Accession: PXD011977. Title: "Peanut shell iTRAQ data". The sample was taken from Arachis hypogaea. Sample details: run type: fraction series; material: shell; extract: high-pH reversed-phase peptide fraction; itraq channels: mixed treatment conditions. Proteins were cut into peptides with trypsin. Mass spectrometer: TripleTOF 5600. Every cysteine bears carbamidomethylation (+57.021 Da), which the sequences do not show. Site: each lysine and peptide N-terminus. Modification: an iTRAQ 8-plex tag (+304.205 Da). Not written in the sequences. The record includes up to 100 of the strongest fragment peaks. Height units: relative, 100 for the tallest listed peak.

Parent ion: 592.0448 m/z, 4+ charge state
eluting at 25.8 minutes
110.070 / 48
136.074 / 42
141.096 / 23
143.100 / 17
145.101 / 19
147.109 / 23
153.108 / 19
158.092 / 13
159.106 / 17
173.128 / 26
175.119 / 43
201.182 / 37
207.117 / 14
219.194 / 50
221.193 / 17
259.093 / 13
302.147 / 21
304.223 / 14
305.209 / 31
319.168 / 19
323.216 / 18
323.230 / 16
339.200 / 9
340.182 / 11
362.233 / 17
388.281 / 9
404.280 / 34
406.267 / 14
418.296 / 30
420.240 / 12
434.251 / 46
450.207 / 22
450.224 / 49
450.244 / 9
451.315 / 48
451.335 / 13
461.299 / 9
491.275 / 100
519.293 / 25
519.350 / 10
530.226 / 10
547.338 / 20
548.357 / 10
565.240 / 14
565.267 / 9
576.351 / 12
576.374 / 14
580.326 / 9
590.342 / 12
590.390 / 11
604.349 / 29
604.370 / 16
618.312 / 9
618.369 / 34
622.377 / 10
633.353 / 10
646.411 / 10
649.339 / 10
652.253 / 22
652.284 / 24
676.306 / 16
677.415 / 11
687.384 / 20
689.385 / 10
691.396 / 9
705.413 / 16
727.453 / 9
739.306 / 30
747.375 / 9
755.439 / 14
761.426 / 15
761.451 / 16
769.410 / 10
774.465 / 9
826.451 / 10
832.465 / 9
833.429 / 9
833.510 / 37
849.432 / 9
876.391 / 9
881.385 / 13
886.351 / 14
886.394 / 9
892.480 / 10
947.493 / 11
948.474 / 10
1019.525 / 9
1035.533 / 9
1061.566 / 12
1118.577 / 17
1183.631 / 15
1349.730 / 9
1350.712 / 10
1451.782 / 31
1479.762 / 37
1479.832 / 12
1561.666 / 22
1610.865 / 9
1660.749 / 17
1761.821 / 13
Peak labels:
175.119  y1 +R
319.168  y3 +GS
450.207  y4 +M
565.240  y5 +D
652.284  y6 +S
739.306  y7 +S
1561.666  y13
1660.749  y14 +V
881.385  y15++ +T
434.251  b1 +E
491.275  b2 +G
604.370  b3 +L
705.413  b4 +T
1350.712  b9
1479.762  b10 +E
158.092  y1-NH3
302.147  y3-NH3
687.384  b4-H2O
406.267  a1
576.374  a3
677.415  a4
1451.782  a10
Peptide: EGLTVFRDQEFSSDMGSR, fairly high, 90%
Modified residues: only the fixed ones
Order not fixed by the main ion series: F6-Q9, G16-S17